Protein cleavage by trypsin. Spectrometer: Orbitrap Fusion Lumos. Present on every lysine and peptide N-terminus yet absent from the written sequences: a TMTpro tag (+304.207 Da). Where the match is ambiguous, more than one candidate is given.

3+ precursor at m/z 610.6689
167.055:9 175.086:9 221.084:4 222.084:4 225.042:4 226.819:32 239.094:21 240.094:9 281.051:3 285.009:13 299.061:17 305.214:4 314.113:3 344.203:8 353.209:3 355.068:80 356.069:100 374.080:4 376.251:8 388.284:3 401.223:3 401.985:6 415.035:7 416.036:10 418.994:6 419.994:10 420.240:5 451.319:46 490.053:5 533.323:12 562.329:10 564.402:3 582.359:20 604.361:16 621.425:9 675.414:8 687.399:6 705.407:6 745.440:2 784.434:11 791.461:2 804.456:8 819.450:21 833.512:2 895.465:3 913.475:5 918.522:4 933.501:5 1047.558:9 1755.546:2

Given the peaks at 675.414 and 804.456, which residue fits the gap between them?
The peaks are 129.042 apart, matching glutamate (E) with residue mass 129.043.

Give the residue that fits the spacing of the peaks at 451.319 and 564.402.
gap=113.083; residue=leucine or isoleucine (L/I); residue mass=113.084

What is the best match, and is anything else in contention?
- AWLEEEM[Oxidation]GIK | 0.99

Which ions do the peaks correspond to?
305.214: whole tag
376.251: b1
451.319: y1
562.329: b2
564.402: y2
621.425: y3
675.414: b3
804.456: b4
933.501: b5